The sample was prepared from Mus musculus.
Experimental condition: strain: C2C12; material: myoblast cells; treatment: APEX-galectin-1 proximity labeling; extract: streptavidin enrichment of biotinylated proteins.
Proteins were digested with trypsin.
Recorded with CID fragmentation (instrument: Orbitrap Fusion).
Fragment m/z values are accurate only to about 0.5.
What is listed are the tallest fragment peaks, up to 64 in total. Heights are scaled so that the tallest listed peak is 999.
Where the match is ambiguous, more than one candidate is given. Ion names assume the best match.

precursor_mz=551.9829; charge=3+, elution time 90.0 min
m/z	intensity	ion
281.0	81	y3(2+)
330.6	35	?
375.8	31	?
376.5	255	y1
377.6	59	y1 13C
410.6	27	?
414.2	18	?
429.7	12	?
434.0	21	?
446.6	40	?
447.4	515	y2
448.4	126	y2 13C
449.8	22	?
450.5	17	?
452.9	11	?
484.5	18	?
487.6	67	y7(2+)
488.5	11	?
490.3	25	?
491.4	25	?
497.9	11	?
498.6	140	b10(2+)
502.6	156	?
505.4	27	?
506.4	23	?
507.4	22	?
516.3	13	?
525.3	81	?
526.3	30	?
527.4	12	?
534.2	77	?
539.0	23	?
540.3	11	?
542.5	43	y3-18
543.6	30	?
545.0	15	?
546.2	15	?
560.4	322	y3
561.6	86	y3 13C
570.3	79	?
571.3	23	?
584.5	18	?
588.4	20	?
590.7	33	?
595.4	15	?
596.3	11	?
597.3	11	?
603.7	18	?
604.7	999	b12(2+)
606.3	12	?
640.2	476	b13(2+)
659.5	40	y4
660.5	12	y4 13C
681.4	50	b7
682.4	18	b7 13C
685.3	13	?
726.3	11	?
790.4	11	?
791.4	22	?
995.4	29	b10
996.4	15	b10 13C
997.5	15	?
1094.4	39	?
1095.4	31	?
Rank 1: RPGAALDPGC(cam)VIAK(tmt) (0.99)
Theoretical neutral mass: 1652.9235 Da; Mass error: +2.0 ppm; Share of listed intensity explained: 73%; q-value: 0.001; Source protein: Acetyl-CoA carboxylase 1 (Acaca, Q5SWU9); Protein positions: 803-816; Species: Mus musculus; Neutral mass: 1652.927 Da; Stretches of unproven order: R1-D7, P8-C10